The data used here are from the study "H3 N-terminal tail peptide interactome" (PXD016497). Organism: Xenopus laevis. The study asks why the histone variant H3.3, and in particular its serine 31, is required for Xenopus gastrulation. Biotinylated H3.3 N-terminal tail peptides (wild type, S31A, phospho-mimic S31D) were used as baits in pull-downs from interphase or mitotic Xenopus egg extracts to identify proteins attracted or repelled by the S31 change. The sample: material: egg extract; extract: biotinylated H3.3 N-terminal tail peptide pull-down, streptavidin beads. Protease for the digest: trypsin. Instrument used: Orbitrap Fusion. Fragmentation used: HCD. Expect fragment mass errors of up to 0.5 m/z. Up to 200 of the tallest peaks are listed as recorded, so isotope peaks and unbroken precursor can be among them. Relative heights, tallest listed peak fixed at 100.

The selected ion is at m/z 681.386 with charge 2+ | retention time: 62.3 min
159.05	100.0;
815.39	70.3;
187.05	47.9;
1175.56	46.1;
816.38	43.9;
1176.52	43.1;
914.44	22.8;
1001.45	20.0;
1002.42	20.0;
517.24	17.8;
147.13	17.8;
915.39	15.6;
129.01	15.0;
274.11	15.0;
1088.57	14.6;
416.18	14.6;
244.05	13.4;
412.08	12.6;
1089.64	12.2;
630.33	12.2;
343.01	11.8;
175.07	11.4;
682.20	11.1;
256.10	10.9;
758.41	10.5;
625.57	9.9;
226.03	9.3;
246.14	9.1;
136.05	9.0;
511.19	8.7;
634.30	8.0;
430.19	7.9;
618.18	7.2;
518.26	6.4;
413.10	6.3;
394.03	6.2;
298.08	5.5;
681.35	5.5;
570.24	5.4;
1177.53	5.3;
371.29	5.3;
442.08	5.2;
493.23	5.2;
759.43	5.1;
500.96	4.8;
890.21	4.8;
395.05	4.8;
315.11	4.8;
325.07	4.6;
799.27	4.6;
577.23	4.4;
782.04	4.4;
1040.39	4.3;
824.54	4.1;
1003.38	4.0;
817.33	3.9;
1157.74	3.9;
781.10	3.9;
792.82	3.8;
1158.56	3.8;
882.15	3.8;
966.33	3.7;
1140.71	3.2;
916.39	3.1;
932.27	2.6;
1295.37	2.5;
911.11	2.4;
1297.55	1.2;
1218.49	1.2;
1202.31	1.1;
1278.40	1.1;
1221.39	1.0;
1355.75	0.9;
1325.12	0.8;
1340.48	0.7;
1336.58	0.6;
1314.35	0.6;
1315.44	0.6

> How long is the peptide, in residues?
A total of 14 residues.

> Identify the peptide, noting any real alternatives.
SVSSSVGQLTGLVK, 99%

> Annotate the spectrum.
y1 147.13; y2 246.14; y4 416.18; y5 517.24; y6 630.33; y7 758.41; y8 815.39; y9 914.44; y10 1001.45; y11 1088.57; y12 1175.56; b2 187.05; b3 274.11; b11 1003.38; y1-H2O 129.01; b3-H2O 256.10; b4-H2O 343.01; b5-H2O 430.19; a2 159.05; y5 M+1 518.26; y7 M+1 759.43; y8 M+1 816.38; y9 M+1 915.39; y11 M+1 1089.64; y12 M+1 1176.52